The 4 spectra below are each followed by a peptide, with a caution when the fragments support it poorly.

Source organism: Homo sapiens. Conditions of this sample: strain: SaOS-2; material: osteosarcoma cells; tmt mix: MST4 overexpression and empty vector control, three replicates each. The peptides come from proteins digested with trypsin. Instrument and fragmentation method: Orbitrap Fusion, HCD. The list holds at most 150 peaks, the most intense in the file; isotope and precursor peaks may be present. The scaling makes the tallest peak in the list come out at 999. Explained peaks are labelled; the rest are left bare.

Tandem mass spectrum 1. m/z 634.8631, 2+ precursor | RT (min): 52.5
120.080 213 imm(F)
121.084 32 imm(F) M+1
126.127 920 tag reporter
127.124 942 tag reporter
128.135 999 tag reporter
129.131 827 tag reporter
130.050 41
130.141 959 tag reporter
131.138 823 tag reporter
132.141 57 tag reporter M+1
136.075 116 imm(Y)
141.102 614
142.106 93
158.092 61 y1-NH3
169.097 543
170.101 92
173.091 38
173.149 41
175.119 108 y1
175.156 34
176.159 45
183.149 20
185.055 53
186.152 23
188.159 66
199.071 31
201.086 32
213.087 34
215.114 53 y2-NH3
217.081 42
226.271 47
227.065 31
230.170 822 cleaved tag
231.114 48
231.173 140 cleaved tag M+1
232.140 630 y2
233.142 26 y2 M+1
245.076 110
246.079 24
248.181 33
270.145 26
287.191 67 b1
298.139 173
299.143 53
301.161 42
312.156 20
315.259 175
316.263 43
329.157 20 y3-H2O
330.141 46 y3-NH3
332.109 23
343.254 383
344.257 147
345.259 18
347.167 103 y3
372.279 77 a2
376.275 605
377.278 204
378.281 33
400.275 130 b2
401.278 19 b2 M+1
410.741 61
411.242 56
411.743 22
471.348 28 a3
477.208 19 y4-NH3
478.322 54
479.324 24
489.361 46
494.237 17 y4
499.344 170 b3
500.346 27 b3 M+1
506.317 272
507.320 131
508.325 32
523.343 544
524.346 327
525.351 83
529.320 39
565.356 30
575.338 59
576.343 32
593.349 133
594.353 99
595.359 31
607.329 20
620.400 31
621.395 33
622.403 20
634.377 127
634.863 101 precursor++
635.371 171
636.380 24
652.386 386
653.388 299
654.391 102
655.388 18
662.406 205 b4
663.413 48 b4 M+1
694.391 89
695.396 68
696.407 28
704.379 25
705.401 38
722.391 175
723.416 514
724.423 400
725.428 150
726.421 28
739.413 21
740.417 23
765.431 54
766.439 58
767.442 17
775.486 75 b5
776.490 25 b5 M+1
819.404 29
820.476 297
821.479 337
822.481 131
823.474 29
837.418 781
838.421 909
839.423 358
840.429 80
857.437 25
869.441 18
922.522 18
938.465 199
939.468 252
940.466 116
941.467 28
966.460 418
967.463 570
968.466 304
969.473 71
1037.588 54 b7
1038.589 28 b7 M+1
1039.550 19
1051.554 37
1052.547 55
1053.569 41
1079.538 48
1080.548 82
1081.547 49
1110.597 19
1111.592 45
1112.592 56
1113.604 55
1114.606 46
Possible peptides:
1. (+229.16)-GIVYIFN(+0.98)GR | 0.99
PTMs: a TMT 6/10/11-plex tag on the N-terminus and deamidation on N7; Calculated mass: 1267.7128 Da; Error: -0.9 ppm; Bond coverage: 8 of 8; From protein: Integrin alpha-V (ITGAV, P06756); Location: 401-409

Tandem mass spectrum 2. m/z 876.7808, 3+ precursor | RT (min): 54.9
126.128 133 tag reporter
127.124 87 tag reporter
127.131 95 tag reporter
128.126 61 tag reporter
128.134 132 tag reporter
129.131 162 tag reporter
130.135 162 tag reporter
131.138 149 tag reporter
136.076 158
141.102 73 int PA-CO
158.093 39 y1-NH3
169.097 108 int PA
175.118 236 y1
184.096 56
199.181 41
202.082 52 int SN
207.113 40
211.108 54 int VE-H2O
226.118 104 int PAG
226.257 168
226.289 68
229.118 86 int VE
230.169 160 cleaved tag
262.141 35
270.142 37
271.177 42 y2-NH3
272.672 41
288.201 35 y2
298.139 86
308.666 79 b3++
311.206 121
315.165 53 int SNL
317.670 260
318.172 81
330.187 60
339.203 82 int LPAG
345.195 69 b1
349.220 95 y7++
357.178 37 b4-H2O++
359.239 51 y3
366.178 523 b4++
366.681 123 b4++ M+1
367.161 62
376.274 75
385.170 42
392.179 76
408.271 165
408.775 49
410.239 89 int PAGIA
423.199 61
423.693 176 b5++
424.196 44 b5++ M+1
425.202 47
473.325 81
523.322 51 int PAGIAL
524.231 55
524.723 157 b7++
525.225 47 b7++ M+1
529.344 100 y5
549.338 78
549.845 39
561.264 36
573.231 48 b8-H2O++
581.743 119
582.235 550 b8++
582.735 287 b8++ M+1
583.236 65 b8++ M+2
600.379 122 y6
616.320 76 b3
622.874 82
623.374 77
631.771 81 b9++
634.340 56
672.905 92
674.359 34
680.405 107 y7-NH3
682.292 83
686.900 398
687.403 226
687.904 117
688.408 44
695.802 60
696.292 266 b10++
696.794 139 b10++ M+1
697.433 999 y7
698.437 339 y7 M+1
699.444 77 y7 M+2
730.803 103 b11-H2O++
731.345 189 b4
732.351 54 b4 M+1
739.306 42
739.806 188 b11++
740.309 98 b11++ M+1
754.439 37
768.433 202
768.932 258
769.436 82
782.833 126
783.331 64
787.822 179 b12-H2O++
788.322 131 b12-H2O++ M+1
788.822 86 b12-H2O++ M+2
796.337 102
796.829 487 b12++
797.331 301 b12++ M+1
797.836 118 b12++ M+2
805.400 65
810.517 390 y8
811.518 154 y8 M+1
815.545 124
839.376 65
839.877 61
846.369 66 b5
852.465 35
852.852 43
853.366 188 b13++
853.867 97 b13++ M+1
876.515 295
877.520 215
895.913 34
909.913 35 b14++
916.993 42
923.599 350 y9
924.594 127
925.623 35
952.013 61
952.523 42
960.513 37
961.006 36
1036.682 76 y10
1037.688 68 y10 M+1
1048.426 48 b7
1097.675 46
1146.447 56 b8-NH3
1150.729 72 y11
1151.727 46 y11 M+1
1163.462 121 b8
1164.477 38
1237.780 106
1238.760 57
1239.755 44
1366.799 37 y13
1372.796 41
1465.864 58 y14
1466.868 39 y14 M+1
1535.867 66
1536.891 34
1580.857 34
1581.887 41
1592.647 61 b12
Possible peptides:
1. (+229.16)-DRDN(+0.98)DSDDVESNLLLPAGIALR | 0.99
PTMs: a TMT 6/10/11-plex tag on the N-terminus and deamidation on N4; Calculated mass: 2627.3241 Da; Error: -1.4 ppm; Bond coverage: 18 of 21; From protein: Myoferlin (MYOF, Q9NZM1); Location: 335-356

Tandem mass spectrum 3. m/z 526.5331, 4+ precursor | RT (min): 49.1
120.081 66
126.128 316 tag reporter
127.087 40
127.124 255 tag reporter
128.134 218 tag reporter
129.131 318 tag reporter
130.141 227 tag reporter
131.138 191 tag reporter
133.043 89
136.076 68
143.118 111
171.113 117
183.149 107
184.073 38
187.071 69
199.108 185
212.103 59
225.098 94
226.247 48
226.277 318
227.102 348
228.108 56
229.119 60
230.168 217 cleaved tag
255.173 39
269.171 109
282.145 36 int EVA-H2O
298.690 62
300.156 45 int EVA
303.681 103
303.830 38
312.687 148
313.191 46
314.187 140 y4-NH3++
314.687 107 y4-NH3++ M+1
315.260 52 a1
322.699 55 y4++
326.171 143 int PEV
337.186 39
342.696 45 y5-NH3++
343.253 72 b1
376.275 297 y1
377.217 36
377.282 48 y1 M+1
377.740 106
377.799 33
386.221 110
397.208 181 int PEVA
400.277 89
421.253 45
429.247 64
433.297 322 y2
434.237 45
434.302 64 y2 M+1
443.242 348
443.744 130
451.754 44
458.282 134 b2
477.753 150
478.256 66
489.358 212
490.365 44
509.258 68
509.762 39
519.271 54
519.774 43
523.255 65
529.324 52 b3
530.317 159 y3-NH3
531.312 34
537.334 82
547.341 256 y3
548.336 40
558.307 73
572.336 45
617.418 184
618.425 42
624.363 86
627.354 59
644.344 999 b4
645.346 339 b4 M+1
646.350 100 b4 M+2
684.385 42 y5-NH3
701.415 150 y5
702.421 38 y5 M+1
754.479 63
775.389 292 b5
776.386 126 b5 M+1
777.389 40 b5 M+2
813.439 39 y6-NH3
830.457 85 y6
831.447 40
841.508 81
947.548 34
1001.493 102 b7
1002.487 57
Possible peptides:
1. (+229.16)-LDADMPEVAVEGPNGK(+229.16) selected as M+3 | 0.99
PTMs: a TMT 6/10/11-plex tag on the N-terminus and a TMT 6/10/11-plex tag on K16; Calculated mass: 2099.0975 Da; Bond coverage: 12 of 15; From protein: Neuroblast differentiation-associated protein AHNAK (AHNAK, Q09666); Location: 2353-2368

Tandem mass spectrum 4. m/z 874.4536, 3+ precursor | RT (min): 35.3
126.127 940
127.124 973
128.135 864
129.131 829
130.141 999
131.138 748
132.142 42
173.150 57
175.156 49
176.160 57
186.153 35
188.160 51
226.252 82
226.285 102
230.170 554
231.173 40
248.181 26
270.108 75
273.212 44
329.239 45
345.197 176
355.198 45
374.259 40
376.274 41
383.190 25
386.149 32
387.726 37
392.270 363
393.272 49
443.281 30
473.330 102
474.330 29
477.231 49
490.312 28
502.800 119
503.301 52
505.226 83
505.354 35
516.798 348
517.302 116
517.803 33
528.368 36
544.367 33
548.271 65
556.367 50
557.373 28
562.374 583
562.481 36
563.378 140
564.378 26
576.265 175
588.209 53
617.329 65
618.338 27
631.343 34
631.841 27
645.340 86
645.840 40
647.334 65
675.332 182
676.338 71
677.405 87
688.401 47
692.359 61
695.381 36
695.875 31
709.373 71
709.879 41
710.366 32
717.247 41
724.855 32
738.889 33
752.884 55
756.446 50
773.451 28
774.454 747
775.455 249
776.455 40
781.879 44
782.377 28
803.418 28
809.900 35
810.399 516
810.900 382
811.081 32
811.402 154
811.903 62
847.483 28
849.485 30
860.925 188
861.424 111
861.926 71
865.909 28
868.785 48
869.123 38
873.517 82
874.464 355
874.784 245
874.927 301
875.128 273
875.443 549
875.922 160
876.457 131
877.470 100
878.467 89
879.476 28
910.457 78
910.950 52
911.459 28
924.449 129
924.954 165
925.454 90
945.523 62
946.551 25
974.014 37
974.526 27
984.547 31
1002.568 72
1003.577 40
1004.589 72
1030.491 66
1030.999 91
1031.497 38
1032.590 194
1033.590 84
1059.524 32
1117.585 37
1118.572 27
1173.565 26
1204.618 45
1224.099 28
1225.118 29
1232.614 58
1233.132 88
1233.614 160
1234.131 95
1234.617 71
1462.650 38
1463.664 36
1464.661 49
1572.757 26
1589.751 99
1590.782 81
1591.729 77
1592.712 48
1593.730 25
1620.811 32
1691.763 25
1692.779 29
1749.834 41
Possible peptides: no reliable match